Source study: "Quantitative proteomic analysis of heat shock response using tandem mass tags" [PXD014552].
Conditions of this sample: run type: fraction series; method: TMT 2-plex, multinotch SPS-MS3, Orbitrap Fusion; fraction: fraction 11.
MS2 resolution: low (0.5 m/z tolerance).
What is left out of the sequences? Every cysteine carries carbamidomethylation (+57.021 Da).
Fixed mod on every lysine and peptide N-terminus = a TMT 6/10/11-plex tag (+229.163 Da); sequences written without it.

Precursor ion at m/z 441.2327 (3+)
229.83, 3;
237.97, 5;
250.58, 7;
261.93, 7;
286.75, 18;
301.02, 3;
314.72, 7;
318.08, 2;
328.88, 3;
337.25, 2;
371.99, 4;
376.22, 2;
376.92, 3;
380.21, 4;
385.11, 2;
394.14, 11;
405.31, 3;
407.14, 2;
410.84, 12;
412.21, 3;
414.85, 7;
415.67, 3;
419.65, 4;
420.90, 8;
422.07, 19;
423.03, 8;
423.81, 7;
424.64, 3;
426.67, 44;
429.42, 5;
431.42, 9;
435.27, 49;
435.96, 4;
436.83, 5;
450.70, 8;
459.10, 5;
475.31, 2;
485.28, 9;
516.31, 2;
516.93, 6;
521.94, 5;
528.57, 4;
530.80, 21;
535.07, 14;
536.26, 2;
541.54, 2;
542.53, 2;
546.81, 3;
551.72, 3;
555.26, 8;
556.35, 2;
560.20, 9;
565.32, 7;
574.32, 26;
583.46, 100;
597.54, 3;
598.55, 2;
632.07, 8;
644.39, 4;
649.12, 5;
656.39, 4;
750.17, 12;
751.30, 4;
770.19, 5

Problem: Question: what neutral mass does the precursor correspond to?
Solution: The value is 1320.676 Da, the product of (m/z − 1.00728) and 3.

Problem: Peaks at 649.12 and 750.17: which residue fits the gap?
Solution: The separation is 101.05, consistent with threonine (T) at residue mass 101.05.

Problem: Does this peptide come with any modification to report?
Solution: Modifications to report: none.

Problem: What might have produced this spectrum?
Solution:
- ARDTNLCSR: 99%

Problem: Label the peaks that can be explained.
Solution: y2 at 261.93; b3(2+) at 286.75; b1 at 301.02; b5(2+) at 394.14; y3 at 422.07; parent-H2O(3+) at 435.27; b6(2+) at 450.70; b7(2+) at 530.80; y4 at 535.07; y4 iso1 at 536.26; b8(2+) at 574.32; y5 at 649.12; y6 at 750.17; y6 iso1 at 751.30